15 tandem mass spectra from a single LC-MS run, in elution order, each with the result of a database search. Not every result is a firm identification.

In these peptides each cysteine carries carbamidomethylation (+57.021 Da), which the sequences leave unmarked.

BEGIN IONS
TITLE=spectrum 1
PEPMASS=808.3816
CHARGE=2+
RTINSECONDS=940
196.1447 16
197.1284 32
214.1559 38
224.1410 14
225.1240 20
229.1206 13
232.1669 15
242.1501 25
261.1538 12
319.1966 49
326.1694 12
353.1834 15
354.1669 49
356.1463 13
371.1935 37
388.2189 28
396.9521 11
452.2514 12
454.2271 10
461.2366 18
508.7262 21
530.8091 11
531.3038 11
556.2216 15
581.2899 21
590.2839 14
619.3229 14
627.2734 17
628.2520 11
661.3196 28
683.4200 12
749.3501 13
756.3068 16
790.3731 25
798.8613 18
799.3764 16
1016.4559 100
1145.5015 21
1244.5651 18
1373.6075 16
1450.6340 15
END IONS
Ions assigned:
| m/z | ion |
|---|---|
| 214.1559 | a2 |
| 224.1410 | b2-18 |
| 225.1240 | b2-17 |
| 229.1206 | internal-EV |
| 242.1501 | b2 |
| 261.1538 | y2 |
| 326.1694 | internal-VEP |
| 353.1834 | b3-18 |
| 354.1669 | b3-17 |
| 356.1463 | internal-EPE |
| 371.1935 | b3 |
| 452.2514 | b4-18 |
| 461.2366 | y4 |
| 508.7262 | y9(2+) |
| 581.2899 | b5-18 |
| 590.2839 | y5 |
| 661.3196 | y6 |
| 799.3764 | precursor-17(2+) |
| 1016.4559 | y9 |
| 1145.5015 | y10 |
| 1244.5651 | y11 |
| 1373.6075 | y12 |
| 1450.6340 | b13-18 |
Candidate: QLEVEPEEAEAENK selected as M+1 [99%]
Chemical formula: C67H107N17O29; Bond coverage: 8 of 13

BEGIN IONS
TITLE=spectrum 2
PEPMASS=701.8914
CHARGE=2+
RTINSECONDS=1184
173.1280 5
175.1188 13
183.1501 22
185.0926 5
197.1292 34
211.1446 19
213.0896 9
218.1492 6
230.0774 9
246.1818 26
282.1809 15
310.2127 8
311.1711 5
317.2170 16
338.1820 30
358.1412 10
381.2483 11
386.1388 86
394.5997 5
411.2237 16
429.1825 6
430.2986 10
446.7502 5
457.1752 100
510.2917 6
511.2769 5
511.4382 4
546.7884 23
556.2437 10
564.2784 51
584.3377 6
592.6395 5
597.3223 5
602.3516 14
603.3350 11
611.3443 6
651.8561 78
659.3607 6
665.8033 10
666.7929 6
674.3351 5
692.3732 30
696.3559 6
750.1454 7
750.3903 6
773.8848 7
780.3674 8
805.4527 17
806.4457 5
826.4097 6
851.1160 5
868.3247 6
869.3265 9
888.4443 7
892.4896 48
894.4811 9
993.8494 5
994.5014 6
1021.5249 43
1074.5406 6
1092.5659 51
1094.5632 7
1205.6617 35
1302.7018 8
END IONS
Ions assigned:
| m/z | ion |
|---|---|
| 175.1188 | y1 |
| 183.1501 | internal-PL-28 |
| 197.1292 | b2 |
| 211.1446 | internal-PL |
| 282.1809 | internal-PLA |
| 310.2127 | b3 |
| 338.1820 | y2 |
| 381.2483 | b4 |
| 411.2237 | internal-PLAE |
| 446.7502 | y7(2+) |
| 510.2917 | b5 |
| 511.2769 | y8(2+) |
| 546.7884 | y9(2+) |
| 564.2784 | y4 |
| 597.3223 | b6 |
| 603.3350 | y10(2+) |
| 611.3443 | internal-PLAESL |
| 651.8561 | y11(2+) |
| 692.3732 | y5 |
| 805.4527 | y6 |
| 892.4896 | y7 |
| 1021.5249 | y8 |
| 1074.5406 | y9-18 |
| 1092.5659 | y9 |
| 1205.6617 | y10 |
| 1302.7018 | y11 |
Candidate: VPLAESLKPEYR selected as M+1 [99%]
Chemical formula: C64H104N16O19; Bond coverage: 10 of 11

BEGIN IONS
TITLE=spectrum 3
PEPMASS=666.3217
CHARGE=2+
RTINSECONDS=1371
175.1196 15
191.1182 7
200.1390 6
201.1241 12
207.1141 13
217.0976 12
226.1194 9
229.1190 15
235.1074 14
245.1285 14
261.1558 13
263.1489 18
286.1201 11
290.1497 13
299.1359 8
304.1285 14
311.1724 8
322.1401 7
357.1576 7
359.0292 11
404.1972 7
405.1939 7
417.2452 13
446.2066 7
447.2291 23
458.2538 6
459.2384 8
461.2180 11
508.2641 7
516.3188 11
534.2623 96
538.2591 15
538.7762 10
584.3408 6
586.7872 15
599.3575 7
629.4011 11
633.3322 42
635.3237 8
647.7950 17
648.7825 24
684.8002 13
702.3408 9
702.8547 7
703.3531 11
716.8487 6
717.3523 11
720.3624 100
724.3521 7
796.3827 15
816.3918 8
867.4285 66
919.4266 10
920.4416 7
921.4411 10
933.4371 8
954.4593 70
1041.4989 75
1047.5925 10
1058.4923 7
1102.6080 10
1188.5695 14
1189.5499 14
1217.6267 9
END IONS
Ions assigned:
| m/z | ion |
|---|---|
| 175.1196 | y1 |
| 207.1141 | internal-FS-28 |
| 217.0976 | internal-FS-18 |
| 235.1074 | internal-FS |
| 290.1497 | b3 |
| 304.1285 | internal-FSS-18 |
| 322.1401 | internal-FSS |
| 446.2066 | b5-18 |
| 447.2291 | y5 |
| 534.2623 | y6 |
| 633.3322 | y7 |
| 702.3408 | y8-18 |
| 720.3624 | y8 |
| 867.4285 | y9 |
| 954.4593 | y10 |
| 1041.4989 | y11 |
| 1188.5695 | y12 |
Candidate: AAFSSFSVSGGTGR selected as M+1 [99%]
Chemical formula: C57H87N17O20; Bond coverage: 9 of 13; From protein: Keratin 4 (KRT4, M3Y5M4)

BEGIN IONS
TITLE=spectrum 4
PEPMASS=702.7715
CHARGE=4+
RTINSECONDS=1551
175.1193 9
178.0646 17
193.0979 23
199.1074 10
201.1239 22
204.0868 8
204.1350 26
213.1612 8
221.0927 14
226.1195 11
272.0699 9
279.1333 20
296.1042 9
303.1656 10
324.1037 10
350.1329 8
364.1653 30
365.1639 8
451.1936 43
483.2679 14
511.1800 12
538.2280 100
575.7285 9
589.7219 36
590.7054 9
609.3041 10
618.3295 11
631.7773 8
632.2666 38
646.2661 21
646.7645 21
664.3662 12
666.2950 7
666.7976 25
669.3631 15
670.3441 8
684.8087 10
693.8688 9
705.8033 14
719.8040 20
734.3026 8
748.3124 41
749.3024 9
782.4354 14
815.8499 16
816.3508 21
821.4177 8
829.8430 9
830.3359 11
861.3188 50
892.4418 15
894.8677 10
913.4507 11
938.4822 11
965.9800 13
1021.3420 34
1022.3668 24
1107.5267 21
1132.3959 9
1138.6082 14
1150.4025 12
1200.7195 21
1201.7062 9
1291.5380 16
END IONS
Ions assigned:
| m/z | ion |
|---|---|
| 193.0979 | internal-GY-28 |
| 204.1350 | y2 |
| 221.0927 | internal-GY |
| 226.1195 | b2-18 |
| 324.1037 | internal-CY |
| 350.1329 | internal-GYE |
| 364.1653 | y3 |
| 451.1936 | y4 |
| 511.1800 | y8(2+) |
| 538.2280 | y5 |
| 589.7219 | b9(2+) |
| 646.2661 | b10(2+) |
| 646.7645 | b10(2+) iso1 |
| 719.8040 | b11(2+) |
| 748.3124 | b12(2+) |
| 816.3508 | b6 |
| 829.8430 | b13(2+) |
| 861.3188 | y7 |
| 1021.3420 | y8 |
| 1132.3959 | y9-18 |
| 1150.4025 | y9 |
| 1291.5380 | b10 |
Candidate: N(deam)KCQFHSDCIFGYECCYSSCGK [50%]; else NKCQ(deam)FHSDCIFGYECCYSSCGK [40%]
The peaks do not settle the modification site.
From protein: WAP domain-containing protein (M3Z1Q0)

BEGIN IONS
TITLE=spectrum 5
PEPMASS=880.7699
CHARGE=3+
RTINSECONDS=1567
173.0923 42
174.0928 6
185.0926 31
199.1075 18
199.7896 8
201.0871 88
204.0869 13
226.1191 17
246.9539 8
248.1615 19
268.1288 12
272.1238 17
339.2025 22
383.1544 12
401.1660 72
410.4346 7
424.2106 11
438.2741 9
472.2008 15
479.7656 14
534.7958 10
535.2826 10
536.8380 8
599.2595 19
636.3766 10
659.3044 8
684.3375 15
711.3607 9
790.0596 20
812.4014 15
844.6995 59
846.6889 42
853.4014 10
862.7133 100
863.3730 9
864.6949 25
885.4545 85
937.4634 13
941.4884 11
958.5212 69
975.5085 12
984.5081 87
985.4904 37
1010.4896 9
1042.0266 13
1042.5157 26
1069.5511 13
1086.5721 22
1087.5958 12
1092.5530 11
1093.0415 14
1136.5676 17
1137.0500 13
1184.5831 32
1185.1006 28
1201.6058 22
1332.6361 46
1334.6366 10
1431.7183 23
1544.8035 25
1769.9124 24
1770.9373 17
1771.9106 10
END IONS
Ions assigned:
| m/z | ion |
|---|---|
| 173.0923 | a2 |
| 185.0926 | internal-PS |
| 199.1075 | internal-PT |
| 201.0871 | b2 |
| 226.1191 | internal-PQ |
| 248.1615 | y2 |
| 272.1238 | b3 |
| 339.2025 | internal-PQL |
| 401.1660 | internal-PSTD |
| 438.2741 | internal-PQLV |
| 479.7656 | y8(2+) |
| 534.7958 | y9-18(2+) |
| 535.2826 | y9-17(2+) |
| 636.3766 | internal-PTPQLV |
| 684.3375 | internal-PQLVMD |
| 790.0596 | y21(3+) |
| 885.4545 | y15(2+) |
| 941.4884 | y8-17 |
| 958.5212 | y8 |
| 975.5085 | y17-18(2+) |
| 984.5081 | y17(2+) |
| 1042.0266 | y18(2+) |
| 1069.5511 | y9-17 |
| 1086.5721 | y9 |
| 1092.5530 | y19(2+) |
| 1184.5831 | y21(2+) |
| 1201.6058 | y10 |
| 1332.6361 | y11 |
| 1431.7183 | y12 |
| 1544.8035 | y13 |
| 1769.9124 | y15 |
Candidate: AEAPSTDPTPQLVMDQPEKENLTK selected as M+1 [99%]
Chemical formula: C112H183N29O42S; Bond coverage: 13 of 23

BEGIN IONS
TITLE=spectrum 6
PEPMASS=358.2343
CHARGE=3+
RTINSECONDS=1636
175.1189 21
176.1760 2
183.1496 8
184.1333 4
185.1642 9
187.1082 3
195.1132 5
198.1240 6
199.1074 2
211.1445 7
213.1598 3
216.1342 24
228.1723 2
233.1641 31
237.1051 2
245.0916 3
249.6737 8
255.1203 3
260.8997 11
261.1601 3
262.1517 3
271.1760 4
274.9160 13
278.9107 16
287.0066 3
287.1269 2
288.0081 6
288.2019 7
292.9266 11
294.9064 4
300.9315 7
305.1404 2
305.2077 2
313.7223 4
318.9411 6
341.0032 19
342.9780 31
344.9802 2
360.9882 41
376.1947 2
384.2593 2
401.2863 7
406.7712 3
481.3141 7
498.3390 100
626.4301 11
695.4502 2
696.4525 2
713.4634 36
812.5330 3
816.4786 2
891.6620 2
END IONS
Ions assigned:
| m/z | ion |
|---|---|
| 175.1189 | y1 |
| 183.1496 | internal-PI-28 |
| 185.1642 | internal-IV-28 |
| 187.1082 | internal-VS |
| 198.1240 | internal-SK-18 |
| 211.1445 | internal-PI |
| 213.1598 | internal-IV |
| 216.1342 | internal-SK |
| 233.1641 | a2 |
| 249.6737 | y4(2+) |
| 261.1601 | b2 |
| 271.1760 | y2-17 |
| 288.2019 | y2 |
| 305.2077 | y5-17(2+) |
| 313.7223 | y5(2+) |
| 384.2593 | y3-17 |
| 401.2863 | y3 |
| 406.7712 | y7(2+) |
| 481.3141 | y4-17 |
| 498.3390 | y4 |
| 626.4301 | y5 |
| 695.4502 | y6-18 |
| 713.4634 | y6 |
| 812.5330 | y7 |
Candidate: FIVSKPILR [99%]
Chemical formula: C52H89N13O11; Bond coverage: 7 of 8; Specificity: one end was not made by the enzyme

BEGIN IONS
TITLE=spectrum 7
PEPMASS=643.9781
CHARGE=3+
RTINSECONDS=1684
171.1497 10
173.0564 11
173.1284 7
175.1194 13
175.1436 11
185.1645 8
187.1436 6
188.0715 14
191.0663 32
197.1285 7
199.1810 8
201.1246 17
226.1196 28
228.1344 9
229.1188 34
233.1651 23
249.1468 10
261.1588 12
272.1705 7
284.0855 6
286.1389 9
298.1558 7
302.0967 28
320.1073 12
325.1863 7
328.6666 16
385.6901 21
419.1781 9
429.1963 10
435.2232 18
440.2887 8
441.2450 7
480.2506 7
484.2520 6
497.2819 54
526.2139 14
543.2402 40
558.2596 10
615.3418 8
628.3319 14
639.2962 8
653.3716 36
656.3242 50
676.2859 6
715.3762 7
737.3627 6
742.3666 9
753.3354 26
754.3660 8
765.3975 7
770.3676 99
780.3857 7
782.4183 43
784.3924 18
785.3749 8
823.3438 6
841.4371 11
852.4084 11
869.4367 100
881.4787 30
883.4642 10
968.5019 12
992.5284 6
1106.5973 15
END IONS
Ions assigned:
| m/z | ion |
|---|---|
| 175.1194 | y1 |
| 233.1651 | a2 |
| 249.1468 | y4(2+) |
| 261.1588 | b2 |
| 272.1705 | y2 |
| 286.1389 | internal-VEG |
| 325.1863 | internal-PQV |
| 441.2450 | y8(2+) |
| 480.2506 | y4-17 |
| 497.2819 | y4 |
| 653.3716 | y6 |
| 765.3975 | y7-17 |
| 770.3676 | y14(2+) |
| 782.4183 | y7 |
| 823.3438 | b7 |
| 881.4787 | y8 |
| 992.5284 | y9-17 |
| 1106.5973 | y10 |
Candidate: LFEDSACPQVEGVPQPR selected as M+1 [99%]
Chemical formula: C83H129N23O28S; Bond coverage: 9 of 16

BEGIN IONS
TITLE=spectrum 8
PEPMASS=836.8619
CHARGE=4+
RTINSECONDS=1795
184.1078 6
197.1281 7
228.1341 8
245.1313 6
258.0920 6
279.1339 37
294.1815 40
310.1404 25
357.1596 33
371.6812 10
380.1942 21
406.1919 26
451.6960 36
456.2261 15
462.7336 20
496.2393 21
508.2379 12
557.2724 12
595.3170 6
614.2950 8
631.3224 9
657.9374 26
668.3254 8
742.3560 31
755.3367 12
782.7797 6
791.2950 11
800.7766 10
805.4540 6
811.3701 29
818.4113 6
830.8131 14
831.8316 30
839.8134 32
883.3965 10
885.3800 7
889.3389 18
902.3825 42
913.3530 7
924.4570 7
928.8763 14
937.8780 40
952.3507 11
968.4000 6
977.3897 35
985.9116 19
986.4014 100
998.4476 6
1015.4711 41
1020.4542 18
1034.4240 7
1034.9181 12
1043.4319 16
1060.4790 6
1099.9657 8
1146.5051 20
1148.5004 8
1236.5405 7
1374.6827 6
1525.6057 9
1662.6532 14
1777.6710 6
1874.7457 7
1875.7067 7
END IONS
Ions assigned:
| m/z | ion |
|---|---|
| 197.1281 | internal-PV |
| 228.1341 | internal-LN |
| 245.1313 | internal-LM |
| 258.0920 | b2 |
| 294.1815 | y2 |
| 310.1404 | internal-PPN(deam) |
| 357.1596 | b3 |
| 456.2261 | b4 |
| 496.2393 | y4 |
| 557.2724 | b5 |
| 595.3170 | y5 |
| 614.2950 | b6 |
| 657.9374 | y16(3+) |
| 742.3560 | b7 |
| 755.3367 | y6 |
| 831.8316 | y13(2+) |
| 883.3965 | y7 |
| 889.3389 | y14(2+) |
| 902.3825 | b8 |
| 928.8763 | y15-18(2+) |
| 937.8780 | y15(2+) |
| 977.3897 | y16-18(2+) |
| 986.4014 | y16(2+) |
| 998.4476 | b9-17 |
| 1015.4711 | b9 |
| 1020.4542 | y8 |
| 1034.4240 | y17-18(2+) |
| 1034.9181 | y17-17(2+) |
| 1043.4319 | y17(2+) |
| 1099.9657 | y18(2+) |
| 1146.5051 | b10 |
| 1236.5405 | y10 |
| 1525.6057 | y12 |
| 1662.6532 | y13 |
| 1777.6710 | y14 |
| 1874.7457 | y15 |
Candidate: CPVVTGQCLMLNPPN(deam)HCETDHQCVSDFK [90%]; else PCVVTGQCLMLNPPN(deam)HCETDHQCVSDFK [5%]
The order of two neighbouring residues is in doubt.
Chemical formula: C138H214N40O47S5; Bond coverage: 22 of 27; From protein: Antileukoproteinase (SLPI, M3Z1R4)

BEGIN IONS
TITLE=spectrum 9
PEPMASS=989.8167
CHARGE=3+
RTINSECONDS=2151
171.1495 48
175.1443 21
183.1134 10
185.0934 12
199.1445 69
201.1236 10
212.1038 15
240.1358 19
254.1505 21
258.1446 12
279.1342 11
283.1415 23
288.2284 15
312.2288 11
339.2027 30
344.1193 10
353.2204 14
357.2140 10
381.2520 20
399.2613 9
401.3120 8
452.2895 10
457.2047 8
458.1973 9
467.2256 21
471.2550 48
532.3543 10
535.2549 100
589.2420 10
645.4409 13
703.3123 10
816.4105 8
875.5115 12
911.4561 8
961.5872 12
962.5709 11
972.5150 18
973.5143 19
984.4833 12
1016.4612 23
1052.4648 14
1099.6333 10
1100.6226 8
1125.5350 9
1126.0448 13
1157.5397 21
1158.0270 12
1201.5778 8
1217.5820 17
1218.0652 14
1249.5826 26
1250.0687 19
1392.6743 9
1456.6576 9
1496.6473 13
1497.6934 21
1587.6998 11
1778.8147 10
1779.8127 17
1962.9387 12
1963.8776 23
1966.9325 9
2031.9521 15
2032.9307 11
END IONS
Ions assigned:
| m/z | ion |
|---|---|
| 171.1495 | a2 |
| 199.1445 | b2 |
| 283.1415 | internal-PNA |
| 312.2288 | b3 |
| 381.2520 | b4-18 |
| 399.2613 | b4 |
| 452.2895 | b5-18 |
| 467.2256 | internal-PSPNA |
| 471.2550 | y5-64 |
| 535.2549 | y5 |
| 1016.4612 | y18(2+) |
| 1157.5397 | y21(2+) |
| 1249.5826 | y23(2+) |
Candidate: VVISAPSPNAPTFVMGVN(deam)EKDYDPGSM(ox)K [75%]; else VVISAPSPNAPTFVMGVNEKDYDPGSM(ox)K selected as M+1 [5%]
The extra dalton could be deamidation or an isotope peak.

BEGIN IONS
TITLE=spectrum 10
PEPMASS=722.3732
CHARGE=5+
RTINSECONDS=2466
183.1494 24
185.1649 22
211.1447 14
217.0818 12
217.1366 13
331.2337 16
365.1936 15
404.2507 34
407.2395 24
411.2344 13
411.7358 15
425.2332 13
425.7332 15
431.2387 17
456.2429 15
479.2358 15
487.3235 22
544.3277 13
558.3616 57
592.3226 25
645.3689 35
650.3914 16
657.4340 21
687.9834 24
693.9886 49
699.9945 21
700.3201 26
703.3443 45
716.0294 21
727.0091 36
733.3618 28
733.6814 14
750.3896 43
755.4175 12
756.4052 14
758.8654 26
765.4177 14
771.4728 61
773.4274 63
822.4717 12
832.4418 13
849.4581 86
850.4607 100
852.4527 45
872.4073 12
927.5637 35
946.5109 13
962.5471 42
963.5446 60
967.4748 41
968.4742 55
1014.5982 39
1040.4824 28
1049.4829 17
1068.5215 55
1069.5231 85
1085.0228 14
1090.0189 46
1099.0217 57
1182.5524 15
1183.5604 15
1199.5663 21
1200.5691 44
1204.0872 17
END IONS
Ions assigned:
| m/z | ion |
|---|---|
| 331.2337 | y3 |
| 407.2395 | b4 |
| 487.3235 | y5 |
| 558.3616 | y6 |
| 592.3226 | y12-17(2+) |
| 657.4340 | y7 |
| 699.9945 | b20(3+) |
| 771.4728 | y8 |
| 927.5637 | y10 |
| 1014.5982 | y11 |
| 1040.4824 | b20-18(2+) |
| 1049.4829 | b20(2+) |
| 1090.0189 | b21-18(2+) |
| 1099.0217 | b21(2+) |
| 1204.0872 | b23(2+) |
Candidate: LGVHPASCHGWIIGEHGDSSVPLWSGVNVAGVALK selected as M+1 [90%]
Chemical formula: C162H248N46O46S; Bond coverage: 11 of 34

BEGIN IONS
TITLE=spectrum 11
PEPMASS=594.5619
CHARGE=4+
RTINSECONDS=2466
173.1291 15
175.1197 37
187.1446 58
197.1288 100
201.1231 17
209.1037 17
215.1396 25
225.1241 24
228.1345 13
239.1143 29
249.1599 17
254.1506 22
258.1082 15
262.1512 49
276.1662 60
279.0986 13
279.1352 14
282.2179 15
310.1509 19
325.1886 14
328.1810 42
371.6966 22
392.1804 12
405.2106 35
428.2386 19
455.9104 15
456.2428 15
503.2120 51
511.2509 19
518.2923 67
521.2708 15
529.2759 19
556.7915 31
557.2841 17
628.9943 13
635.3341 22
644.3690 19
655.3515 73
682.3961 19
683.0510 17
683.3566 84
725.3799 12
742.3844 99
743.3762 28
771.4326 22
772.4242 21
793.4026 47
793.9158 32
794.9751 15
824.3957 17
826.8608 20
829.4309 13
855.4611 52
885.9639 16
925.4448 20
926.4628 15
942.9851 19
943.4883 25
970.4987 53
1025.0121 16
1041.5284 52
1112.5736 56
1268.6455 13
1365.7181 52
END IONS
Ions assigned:
| m/z | ion |
|---|---|
| 173.1291 | internal-LS-28 |
| 175.1197 | y1 |
| 187.1446 | a2 |
| 197.1288 | b2-18 |
| 201.1231 | internal-LS |
| 209.1037 | internal-AH |
| 215.1396 | b2 |
| 228.1345 | internal-GVA |
| 254.1506 | internal-PGV |
| 258.1082 | internal-AAD |
| 276.1662 | y2 |
| 279.0986 | internal-YD |
| 325.1886 | internal-PGVA |
| 328.1810 | y5(2+) |
| 371.6966 | y6(2+) |
| 392.1804 | internal-LYD |
| 405.2106 | y3 |
| 428.2386 | y7(2+) |
| 455.9104 | y13(3+) |
| 456.2428 | y13(3+) iso1 |
| 511.2509 | internal-PGVAAD |
| 518.2923 | y4 |
| 521.2708 | y9(2+) |
| 529.2759 | y15(3+) |
| 556.7915 | y10(2+) |
| 628.9943 | y18(3+) |
| 655.3515 | y5 |
| 683.3566 | y13(2+) |
| 742.3844 | y6 |
| 772.4242 | b7-18 |
| 793.4026 | y15(2+) |
| 855.4611 | y7 |
| 942.9851 | y18(2+) |
| 943.4883 | y18(2+) iso1 |
| 970.4987 | y8 |
| 1041.5284 | y9 |
| 1112.5736 | y10 |
| 1365.7181 | y13 |
Candidate: LTLYDIAHT(-h2o)PGVAADLSHIETR [45%]; else LTLYD(-h2o)IAHTPGVAADLSHIETR [40%]
The peaks do not settle the modification site.

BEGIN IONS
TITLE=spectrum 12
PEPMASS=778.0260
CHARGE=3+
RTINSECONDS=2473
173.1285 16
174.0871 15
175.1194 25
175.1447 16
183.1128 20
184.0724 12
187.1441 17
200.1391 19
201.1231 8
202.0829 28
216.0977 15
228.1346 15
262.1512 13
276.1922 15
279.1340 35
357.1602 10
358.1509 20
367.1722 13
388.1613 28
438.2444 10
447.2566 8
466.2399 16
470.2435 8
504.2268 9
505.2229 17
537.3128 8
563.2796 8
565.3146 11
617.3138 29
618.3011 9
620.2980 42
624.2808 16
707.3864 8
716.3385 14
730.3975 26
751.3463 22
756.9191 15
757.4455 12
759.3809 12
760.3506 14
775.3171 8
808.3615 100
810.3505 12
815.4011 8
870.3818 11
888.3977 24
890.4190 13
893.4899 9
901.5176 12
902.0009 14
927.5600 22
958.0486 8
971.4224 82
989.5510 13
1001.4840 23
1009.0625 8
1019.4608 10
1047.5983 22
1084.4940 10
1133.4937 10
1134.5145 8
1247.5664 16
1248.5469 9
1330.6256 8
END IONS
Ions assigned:
| m/z | ion |
|---|---|
| 175.1194 | y1 |
| 357.1602 | internal-PCV |
| 367.1722 | y7-18(2+) |
| 470.2435 | b4 |
| 504.2268 | internal-PCVF |
| 563.2796 | y5 |
| 617.3138 | b5 |
| 620.2980 | y6 |
| 730.3975 | b6 |
| 751.3463 | y7 |
| 808.3615 | y8 |
| 890.4190 | b7 |
| 971.4224 | y9 |
| 1019.4608 | b8 |
| 1084.4940 | y10 |
| 1133.4937 | b9 |
| 1247.5664 | b10 |
Candidate: LPCVFICENNLYGMGTSAER selected as M+1 [98%]
Chemical formula: C99H155N27O32S3; Bond coverage: 13 of 19; From protein: Pyruvate dehydrogenase E1 component subunit alpha (PDHA2, A0A8U0SWV0)

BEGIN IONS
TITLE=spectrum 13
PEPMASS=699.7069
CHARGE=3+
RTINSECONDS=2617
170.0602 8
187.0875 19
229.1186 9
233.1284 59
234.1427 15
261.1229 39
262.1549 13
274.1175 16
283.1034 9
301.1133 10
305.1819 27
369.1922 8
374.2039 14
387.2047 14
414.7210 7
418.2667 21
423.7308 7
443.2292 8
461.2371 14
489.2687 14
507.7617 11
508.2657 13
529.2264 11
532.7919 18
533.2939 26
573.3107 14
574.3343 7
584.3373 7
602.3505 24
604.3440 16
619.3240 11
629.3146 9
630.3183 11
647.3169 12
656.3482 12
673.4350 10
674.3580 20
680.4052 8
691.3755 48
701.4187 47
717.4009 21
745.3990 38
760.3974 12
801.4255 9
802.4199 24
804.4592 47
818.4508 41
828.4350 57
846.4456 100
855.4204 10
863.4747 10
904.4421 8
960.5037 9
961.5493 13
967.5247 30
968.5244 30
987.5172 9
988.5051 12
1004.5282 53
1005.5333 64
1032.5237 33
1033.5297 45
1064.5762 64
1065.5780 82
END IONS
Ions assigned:
| m/z | ion |
|---|---|
| 234.1427 | y2 |
| 305.1819 | y3 |
| 369.1922 | internal-LSW-18 |
| 374.2039 | internal-PYL |
| 387.2047 | internal-LSW |
| 414.7210 | b8-18(2+) |
| 418.2667 | y4 |
| 423.7308 | b8(2+) |
| 461.2371 | internal-PYLS |
| 507.7617 | b9-18(2+) |
| 508.2657 | b9-18(2+) iso1 |
| 532.7919 | y9(2+) |
| 533.2939 | y9(2+) iso1 |
| 573.3107 | b5 |
| 604.3440 | y5 |
| 647.3169 | internal-PYLSW |
| 656.3482 | b6-18 |
| 674.3580 | b6 |
| 691.3755 | y6 |
| 717.4009 | a7 |
| 745.3990 | b7 |
| 760.3974 | internal-PYLSWI |
| 804.4592 | y7 |
| 818.4508 | a8 |
| 828.4350 | b8-18 |
| 846.4456 | b8 |
| 967.5247 | y8 |
| 968.5244 | y8 iso1 |
| 1004.5282 | a9 |
| 1005.5333 | a9 iso1 |
| 1032.5237 | b9 |
| 1033.5297 | b9 iso1 |
| 1064.5762 | y9 |
| 1065.5780 | y9 iso1 |
Candidate: RPGVYTATWPYLSWIASK selected as M+1 [99%]
Chemical formula: C101H146N24O25; Bond coverage: 12 of 17

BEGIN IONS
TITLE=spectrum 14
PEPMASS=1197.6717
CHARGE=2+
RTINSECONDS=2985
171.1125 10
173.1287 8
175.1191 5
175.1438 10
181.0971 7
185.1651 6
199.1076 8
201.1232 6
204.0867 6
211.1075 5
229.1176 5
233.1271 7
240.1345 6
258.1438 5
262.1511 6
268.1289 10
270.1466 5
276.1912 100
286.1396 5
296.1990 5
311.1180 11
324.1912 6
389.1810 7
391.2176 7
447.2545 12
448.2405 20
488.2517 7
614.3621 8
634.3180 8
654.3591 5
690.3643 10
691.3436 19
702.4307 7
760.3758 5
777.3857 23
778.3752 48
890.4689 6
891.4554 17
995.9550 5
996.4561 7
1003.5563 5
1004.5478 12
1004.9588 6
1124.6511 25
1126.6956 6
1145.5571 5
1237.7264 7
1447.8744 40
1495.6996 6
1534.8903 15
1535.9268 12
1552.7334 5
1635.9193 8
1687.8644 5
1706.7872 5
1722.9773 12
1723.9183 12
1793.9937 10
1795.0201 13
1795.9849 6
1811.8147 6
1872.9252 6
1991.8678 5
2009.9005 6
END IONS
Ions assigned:
| m/z | ion |
|---|---|
| 175.1191 | y1 |
| 240.1345 | internal-TVG-18 |
| 258.1438 | internal-TVG |
| 268.1289 | internal-TSP-18 |
| 286.1396 | internal-TSP |
| 488.2517 | b5 |
| 654.3591 | b7-18 |
| 702.4307 | y6 |
| 1124.6511 | y10 |
| 1237.7264 | y11 |
| 1447.8744 | y13 |
| 1534.8903 | y14 |
| 1635.9193 | y15 |
| 1722.9773 | y16 |
| 1793.9937 | y17 |
Candidate: MVTVGIASTSPILPLPDVMLLAR [90%]
Chemical formula: C108H188N26O30S2; Bond coverage: 10 of 22; From protein: Family with sequence similarity 71 member B (GARIN3, M3YPY4)

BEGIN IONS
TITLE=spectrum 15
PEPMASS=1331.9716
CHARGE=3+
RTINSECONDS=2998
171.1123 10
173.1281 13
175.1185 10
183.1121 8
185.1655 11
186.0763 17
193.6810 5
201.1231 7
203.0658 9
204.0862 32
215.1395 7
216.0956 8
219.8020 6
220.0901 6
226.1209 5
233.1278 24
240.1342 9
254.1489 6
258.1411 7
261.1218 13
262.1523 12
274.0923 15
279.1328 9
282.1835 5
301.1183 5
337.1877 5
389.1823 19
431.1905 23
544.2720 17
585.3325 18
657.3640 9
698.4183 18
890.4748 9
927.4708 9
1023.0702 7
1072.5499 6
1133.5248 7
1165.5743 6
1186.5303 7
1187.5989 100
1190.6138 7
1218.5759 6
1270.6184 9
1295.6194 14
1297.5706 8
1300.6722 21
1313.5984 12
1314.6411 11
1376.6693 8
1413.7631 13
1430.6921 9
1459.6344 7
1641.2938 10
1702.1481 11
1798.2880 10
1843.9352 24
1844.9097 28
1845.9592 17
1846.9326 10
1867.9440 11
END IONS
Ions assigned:
| m/z | ion |
|---|---|
| 175.1185 | y1 |
| 215.1395 | b2 |
| 431.1905 | internal-PGFE |
| 544.2720 | internal-PGFEI |
| 585.3325 | y5 |
| 698.4183 | y6 |
| 927.4708 | y8 |
| 1072.5499 | y9-18 |
| 1187.5989 | y10 |
| 1300.6722 | y11 |
| 1413.7631 | y12 |
| 1843.9352 | y16 |
Candidate: TLSAISSSTDPSSYDGFGPFMPGFEIIPYNDLPALER selected as M+2 [60%]

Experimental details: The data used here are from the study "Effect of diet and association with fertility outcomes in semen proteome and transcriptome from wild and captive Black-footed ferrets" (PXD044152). The origin of the sample is Mustela nigripes. Semen from wild and captive black-footed ferrets kept on different diets (wild prairie dog diet, control horsemeat diet, vitamin E supplemented diet, carcass diet) was profiled by proteomics and transcriptomics to explore links between diet, captivity and fertility. For proteomics, semen from animals of the same diet group was pooled because protein amounts were small. Sample conditions: material: semen (pooled by diet group); method: C18 nanoLC 60 min, Orbitrap Exploris 480, data-dependent acquisition. Protease: trypsin.